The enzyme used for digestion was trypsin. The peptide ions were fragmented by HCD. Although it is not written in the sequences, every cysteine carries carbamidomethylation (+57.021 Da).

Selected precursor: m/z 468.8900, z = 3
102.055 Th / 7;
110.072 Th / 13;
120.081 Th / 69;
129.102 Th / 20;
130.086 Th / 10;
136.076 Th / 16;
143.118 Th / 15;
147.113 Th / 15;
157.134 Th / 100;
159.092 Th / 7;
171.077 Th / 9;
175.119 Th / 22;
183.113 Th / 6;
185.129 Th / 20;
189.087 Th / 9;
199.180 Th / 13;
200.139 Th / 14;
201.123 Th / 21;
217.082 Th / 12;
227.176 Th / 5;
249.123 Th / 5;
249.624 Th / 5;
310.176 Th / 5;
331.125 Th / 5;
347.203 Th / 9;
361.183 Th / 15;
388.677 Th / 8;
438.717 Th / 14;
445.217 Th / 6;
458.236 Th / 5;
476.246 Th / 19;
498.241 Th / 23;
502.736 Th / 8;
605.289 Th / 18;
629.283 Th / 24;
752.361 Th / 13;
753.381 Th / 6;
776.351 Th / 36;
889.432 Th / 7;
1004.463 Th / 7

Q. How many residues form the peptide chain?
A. It has 12 residues.

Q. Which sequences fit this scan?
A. AITDN[+0.9840]LFMHGER - very strong, 99%

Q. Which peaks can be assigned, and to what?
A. imm(E) 102.055, imm(H) 110.072, imm(F) 120.081, a2 157.134, y1 175.119, b2 185.129, int. TD-CO 189.087, int. TD 217.082, y4^2+ 249.624, y3 361.183, y6^2+ 388.677, y7^2+ 445.217, y4 498.241, y8^2+ 502.736, y5 629.283, y6 776.351, y7 889.432, y8 1004.463

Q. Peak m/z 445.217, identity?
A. m/z 445.217 is y7^2+: the last 7 residues (LFMHGER), charge 2+.

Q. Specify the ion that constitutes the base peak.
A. m/z 157.134 is labelled a2, which refers to the first 2 residues (AI), charge 1+, minus CO.

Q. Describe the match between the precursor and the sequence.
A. The m/z calculates to 468.8907, so the error is -1.5 ppm.